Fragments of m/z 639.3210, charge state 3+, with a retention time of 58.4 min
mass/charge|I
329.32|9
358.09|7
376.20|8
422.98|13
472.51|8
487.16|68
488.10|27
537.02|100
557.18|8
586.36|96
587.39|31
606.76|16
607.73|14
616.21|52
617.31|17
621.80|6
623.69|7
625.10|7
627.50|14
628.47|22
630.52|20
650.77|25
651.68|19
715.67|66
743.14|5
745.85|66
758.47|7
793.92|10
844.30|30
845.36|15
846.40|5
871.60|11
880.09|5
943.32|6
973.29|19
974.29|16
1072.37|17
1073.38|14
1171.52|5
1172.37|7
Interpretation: (+229.16)-VPSSDEEVVEEPQSR
Est. probability: 0.99
Close rivals: none close
Chemical formula: C77[13C]4H131N20[15N]O32; Monoisotopic mass: 1914.9374 Da; Error: +2.0 ppm; Explained intensity: 68%; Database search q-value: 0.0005
What each peak is: {"487.16": "y(4)", "616.21": "y(5)", "943.32": "y(8)", "745.85": "y(13)^2", "358.09": "b(5)^2", "973.29": "b(7)", "1171.52": "b(9)", "586.36": "b(9)^2", "650.77": "b(10)^2", "715.67": "b(11)^2", "871.60": "b(14)^2", "537.02": "y(9)^2 or b(8)^2", "844.30": "y(7) or b(6)", "1072.37": "y(9) or b(8)", "488.10": "y(4) iso1", "617.31": "y(5) iso1"}

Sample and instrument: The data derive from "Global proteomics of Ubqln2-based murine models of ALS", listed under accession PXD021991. The study covers Homo sapiens and Mus musculus. Experimental condition: material: hippocampus; tmt channels: Ubqln2 knockout and wild type littermates mixed; method: TMT10-plex SPS-MS3, Orbitrap Fusion; fraction: 4. Digestion protease: trypsin. Fragment ions were generated by CID. The fragment scans are low resolution (about ±0.5 m/z).